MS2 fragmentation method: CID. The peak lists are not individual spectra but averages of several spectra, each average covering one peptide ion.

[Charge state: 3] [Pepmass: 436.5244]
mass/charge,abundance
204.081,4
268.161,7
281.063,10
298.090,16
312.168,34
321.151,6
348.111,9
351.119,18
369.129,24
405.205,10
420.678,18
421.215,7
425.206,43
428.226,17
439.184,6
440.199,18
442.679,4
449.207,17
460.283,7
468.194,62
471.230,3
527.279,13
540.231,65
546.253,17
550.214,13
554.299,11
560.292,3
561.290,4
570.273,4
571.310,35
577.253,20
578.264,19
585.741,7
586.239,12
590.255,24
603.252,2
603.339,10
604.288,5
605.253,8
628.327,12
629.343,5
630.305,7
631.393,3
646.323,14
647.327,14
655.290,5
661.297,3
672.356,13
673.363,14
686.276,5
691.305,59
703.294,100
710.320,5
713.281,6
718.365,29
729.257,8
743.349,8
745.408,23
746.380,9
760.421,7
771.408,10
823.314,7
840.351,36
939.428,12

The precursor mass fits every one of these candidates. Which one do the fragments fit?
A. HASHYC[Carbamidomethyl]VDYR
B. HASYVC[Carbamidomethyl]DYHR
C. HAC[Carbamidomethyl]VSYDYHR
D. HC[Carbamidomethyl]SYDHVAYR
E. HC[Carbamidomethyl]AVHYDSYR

E, which is HC[Carbamidomethyl]AVHYDSYR. Count of matched b and y ions: 2 for A, 4 for B, 9 for C, 2 for D and 11 for E.

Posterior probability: 0.99
Annotated peaks: 298.090 (b2); 321.151 (y2-NH3); 351.119 (b3-H2O); 369.129 (b3); 420.678 (y6++); 425.206 (y3); 440.199 (a4); 468.194 (b4); 471.230 (int AVHY); 540.231 (y4); 577.253 (a5); 585.741 (y9++); 605.253 (b5); 686.276 (y5-NH3); 703.294 (y5); 823.314 (y6-NH3); 840.351 (y6); 939.428 (y7)